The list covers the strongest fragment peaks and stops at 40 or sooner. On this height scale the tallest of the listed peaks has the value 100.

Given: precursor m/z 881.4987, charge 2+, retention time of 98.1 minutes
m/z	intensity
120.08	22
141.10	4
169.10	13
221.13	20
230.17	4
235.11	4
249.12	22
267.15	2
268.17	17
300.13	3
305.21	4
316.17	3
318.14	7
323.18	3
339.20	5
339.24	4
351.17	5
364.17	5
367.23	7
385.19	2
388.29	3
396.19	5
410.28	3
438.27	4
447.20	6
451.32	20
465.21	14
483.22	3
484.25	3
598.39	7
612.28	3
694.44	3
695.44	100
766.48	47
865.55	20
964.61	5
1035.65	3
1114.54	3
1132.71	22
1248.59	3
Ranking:
* TFFSFPAVVAPFK(+304.21) - 0.99
Mods: a TMTpro tag on K13
Elemental formula: C83[13C]7H129N15[15N]2O19
Calculated monoisotopic mass: 1760.9826 Da
Precursor error: +0.1 ppm
Bonds covered: 11 of 12
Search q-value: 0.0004
Protein: Glycine--tRNA ligase (Gars1, Q5I0G4)
Protein positions: 592-604
Protein's organism: Rattus norvegicus
Residues whose order the peaks leave open: T1-F2
Matched peaks:
  451.32 y1
  598.39 y2
  695.44 y3
  766.48 y4
  865.55 y5
  964.61 y6
  1035.65 y7
  1132.71 y8
  249.12 b2
  396.19 b3
  483.22 b4
  465.21 b4-H2O
  612.28 b5-H2O
  221.13 a2
  141.10 internal PA-CO
  169.10 internal PA
  235.11 internal FS
  268.17 internal PAV
  316.17 internal FPA
  367.23 internal PAVV
  438.27 internal PAVVA
  120.08 imm F
  305.21 tag ion

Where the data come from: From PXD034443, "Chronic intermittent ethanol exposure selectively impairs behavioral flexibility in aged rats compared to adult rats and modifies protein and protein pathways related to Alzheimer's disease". Origin (species): Rattus norvegicus. Conditions of this sample: material: hippocampus; time: young adult (8 weeks old at start); tmt mix: ethanol gavage and water gavage rats; fraction: 23. Protease used: trypsin. Run on Q Exactive HF.